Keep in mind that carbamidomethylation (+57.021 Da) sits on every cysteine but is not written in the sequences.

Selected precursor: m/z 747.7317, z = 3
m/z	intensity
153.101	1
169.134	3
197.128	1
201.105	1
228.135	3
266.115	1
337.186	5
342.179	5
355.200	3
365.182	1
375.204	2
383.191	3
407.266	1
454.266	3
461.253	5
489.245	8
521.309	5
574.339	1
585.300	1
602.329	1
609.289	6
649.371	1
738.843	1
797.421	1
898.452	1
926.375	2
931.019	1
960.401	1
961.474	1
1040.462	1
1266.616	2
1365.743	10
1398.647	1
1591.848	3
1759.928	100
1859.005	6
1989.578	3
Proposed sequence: EGPVVPAPEPLTRPPAGLACGR (prob. 0.60) or none of these (prob. 0.40)
Matched peaks: 169.134 int(PV-CO), 197.128 int(PV), 266.115 b3-H2O, 355.200 a4, 365.182 b4-H2O, 383.191 b4, 898.452 y9, 1365.743 y13, 1591.848 y15, 1759.928 y17, 1859.005 y18

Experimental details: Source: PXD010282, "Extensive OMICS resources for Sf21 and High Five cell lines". Organisms in this study: Spodoptera frugiperda and Trichoplusia ni. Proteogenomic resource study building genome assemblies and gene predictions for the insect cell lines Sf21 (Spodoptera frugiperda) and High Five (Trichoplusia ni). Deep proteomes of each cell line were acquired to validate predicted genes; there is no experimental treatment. Recorded for this sample: strain: High Five; material: cells; extract: tryptic peptides, high pH reversed-phase prefractionated; method: MaxQuant Andromeda peak list, HCD FTMS. Protease used: trypsin. Charge deconvolution was applied to those fragments whose charge was readable.